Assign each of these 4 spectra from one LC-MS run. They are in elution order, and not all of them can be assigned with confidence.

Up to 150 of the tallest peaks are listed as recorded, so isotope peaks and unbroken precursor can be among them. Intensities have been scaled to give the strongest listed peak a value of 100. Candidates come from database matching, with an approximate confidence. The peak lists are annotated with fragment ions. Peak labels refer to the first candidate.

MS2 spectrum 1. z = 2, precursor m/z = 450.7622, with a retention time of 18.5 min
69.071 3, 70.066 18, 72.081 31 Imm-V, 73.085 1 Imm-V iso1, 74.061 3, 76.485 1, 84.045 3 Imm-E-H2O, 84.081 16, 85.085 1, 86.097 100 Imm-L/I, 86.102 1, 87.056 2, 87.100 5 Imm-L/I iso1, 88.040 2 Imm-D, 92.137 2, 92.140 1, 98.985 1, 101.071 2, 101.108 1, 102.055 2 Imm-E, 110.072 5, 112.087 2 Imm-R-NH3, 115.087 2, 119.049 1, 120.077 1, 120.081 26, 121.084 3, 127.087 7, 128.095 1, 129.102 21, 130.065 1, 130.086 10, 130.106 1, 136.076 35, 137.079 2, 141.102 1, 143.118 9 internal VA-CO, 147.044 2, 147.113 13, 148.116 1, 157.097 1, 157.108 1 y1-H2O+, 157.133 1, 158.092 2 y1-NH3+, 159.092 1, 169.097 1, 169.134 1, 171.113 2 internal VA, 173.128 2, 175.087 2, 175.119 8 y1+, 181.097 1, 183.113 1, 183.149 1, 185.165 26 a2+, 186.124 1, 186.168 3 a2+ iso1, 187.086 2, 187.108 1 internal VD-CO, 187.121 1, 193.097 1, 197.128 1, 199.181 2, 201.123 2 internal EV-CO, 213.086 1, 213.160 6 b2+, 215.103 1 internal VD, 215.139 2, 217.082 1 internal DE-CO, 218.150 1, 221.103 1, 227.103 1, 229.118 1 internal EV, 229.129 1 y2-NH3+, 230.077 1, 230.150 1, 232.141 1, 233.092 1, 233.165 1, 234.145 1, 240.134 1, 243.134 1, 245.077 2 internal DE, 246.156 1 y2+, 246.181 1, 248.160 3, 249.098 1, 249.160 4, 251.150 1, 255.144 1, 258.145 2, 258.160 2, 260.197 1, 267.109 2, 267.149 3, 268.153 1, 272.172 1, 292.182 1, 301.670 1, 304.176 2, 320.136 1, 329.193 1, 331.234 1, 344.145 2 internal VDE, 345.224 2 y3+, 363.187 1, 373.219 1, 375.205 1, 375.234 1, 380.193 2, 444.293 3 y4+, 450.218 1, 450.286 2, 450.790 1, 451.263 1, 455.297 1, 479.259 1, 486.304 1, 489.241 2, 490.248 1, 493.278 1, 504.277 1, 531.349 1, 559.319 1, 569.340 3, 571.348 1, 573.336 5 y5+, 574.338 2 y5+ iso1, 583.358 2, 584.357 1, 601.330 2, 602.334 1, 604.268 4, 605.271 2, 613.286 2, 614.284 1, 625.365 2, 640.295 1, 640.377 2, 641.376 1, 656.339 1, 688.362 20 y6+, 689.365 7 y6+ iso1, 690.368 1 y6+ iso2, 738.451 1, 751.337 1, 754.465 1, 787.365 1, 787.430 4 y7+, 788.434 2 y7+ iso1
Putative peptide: IVDEVVAR
Confidence: very high
Mods: none
Bond coverage: 7 of 7
Protein: Uncharacterized protein (Cthe_2763, A3DJ33)

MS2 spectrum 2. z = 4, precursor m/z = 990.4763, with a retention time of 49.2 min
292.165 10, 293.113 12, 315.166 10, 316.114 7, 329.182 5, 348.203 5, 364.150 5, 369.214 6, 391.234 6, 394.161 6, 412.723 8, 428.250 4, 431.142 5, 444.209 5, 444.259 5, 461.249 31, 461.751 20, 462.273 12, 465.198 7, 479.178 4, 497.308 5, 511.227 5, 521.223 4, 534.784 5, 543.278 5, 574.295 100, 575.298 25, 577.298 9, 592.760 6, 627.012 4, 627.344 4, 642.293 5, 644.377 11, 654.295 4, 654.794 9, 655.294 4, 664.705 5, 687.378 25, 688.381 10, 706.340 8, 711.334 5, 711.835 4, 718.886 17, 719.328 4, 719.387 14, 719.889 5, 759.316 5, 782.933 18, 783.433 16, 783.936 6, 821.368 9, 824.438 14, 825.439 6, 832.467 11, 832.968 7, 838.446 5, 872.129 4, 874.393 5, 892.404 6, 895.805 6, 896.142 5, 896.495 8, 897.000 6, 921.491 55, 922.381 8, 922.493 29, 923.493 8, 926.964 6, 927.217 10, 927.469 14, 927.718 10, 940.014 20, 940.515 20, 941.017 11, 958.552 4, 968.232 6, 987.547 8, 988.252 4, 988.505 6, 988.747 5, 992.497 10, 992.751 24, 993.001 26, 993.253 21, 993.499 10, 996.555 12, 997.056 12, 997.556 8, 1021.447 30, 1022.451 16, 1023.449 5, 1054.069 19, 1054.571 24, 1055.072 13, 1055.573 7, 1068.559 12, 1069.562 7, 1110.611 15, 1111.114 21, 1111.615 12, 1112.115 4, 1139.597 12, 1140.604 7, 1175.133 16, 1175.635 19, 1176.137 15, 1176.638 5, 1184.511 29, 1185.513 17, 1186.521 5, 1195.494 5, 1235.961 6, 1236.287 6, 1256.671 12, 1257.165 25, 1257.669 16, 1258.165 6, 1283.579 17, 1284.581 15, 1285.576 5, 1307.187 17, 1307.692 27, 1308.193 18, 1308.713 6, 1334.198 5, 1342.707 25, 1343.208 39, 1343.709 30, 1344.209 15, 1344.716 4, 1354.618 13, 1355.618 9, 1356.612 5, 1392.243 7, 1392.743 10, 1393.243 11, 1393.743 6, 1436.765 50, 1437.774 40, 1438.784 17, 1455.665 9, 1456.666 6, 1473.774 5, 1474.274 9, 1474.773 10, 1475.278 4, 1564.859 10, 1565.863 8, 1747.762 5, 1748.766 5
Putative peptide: no peptide assigned

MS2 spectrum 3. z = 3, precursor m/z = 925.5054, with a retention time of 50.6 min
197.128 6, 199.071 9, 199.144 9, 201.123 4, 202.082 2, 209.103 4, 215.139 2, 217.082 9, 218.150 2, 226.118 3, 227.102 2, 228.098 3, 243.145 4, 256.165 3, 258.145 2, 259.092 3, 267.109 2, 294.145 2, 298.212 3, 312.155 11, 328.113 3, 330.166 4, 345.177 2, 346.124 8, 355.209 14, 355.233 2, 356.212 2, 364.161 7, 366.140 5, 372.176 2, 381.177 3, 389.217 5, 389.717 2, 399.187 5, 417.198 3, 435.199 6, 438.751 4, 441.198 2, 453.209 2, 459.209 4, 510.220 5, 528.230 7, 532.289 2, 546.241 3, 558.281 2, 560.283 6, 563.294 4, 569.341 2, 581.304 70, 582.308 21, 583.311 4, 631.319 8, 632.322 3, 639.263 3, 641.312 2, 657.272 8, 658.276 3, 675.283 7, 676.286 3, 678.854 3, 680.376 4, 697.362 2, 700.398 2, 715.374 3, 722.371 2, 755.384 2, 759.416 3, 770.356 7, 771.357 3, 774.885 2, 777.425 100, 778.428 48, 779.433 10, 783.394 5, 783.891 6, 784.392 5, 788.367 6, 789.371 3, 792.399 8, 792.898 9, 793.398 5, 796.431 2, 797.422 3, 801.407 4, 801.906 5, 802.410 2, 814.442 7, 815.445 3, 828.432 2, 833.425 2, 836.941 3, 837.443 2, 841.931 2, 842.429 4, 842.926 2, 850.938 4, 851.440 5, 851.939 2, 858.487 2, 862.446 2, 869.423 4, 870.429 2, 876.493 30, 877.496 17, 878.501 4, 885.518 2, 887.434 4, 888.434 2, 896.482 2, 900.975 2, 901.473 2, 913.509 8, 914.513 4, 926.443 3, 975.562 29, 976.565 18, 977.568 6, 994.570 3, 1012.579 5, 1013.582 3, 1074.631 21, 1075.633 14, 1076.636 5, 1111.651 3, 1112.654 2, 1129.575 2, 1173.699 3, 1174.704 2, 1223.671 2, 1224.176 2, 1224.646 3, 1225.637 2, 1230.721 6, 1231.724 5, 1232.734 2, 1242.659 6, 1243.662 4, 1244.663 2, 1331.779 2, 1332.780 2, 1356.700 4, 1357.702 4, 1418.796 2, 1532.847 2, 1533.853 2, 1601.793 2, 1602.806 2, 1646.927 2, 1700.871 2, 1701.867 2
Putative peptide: unknown

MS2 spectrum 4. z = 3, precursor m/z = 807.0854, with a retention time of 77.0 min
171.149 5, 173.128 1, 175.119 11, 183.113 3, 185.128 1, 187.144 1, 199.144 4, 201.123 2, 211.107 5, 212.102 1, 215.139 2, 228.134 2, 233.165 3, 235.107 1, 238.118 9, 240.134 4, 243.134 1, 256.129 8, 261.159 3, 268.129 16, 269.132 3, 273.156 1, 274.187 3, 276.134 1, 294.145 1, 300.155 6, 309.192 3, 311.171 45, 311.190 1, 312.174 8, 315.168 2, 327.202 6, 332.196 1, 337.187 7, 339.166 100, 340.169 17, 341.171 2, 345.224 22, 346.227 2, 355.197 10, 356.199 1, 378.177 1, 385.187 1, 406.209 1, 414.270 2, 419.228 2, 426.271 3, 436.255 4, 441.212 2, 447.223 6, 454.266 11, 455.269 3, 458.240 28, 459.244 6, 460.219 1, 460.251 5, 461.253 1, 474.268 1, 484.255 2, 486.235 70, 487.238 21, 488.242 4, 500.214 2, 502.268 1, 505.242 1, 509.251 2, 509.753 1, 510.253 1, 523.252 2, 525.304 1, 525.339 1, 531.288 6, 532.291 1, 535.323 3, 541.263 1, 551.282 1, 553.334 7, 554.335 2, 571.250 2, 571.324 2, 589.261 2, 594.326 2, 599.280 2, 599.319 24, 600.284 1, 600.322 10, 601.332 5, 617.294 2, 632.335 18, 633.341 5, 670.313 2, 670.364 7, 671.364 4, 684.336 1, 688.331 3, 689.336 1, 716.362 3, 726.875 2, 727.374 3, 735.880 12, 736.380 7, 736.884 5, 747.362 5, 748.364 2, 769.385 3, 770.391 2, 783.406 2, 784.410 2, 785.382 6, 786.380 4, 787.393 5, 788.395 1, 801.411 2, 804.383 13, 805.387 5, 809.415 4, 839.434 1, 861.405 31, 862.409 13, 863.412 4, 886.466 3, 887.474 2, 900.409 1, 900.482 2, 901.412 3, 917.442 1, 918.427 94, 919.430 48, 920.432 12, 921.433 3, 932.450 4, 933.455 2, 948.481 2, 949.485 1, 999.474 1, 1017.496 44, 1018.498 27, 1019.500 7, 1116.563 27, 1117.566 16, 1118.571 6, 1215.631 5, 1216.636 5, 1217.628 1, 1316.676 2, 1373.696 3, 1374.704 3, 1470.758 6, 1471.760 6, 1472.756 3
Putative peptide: unassigned

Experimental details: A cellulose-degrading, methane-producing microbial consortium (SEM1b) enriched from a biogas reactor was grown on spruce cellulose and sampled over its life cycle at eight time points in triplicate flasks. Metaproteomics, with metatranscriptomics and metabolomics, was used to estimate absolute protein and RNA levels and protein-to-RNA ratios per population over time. Conditions of this sample: organism: SEM1b microbial consortium (Ruminiclostridium thermocellum, Coprothermobacter proteolyticus, Methanothermobacter thermautotrophicus and others); material: cells from culture; medium: spruce cellulose medium; time: 23 h. The enzyme used for digestion was trypsin. Acquisition details: instrument Q Exactive, fragmentation HCD.